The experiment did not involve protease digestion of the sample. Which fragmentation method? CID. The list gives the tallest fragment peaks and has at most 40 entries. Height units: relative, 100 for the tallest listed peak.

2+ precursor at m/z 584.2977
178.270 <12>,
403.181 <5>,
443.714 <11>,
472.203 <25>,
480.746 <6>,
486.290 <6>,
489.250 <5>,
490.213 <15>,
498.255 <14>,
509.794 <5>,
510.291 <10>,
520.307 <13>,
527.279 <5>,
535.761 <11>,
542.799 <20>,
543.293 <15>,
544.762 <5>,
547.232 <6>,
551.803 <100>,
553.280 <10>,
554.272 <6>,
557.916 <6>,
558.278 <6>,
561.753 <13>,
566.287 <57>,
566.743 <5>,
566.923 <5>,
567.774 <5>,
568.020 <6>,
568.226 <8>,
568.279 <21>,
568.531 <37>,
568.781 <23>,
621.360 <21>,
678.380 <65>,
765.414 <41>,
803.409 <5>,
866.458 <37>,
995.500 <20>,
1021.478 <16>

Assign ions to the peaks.
621.360 is y5; 678.380 is y6 +G; 765.414 is y7 +S; 866.458 is y8 +T; 995.500 is y9 +E; 498.255 is y9++; 403.181 is b4; 490.213 is b5 +S; 547.232 is b6 +G; 1021.478 is b10; 489.250 is y9-H2O++; 472.203 is b5-H2O

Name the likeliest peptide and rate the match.
ATETSGPTYIK
Certainty: 99%
Also possible: n/a

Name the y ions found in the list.
y5, y6, y7, y8 and y9.

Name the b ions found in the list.
b4, b5, b6 and b10.

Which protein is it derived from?
Uncharacterized aarF domain-containing protein kinase 2 (ADCK2, Q7Z695), residues 137 to 147.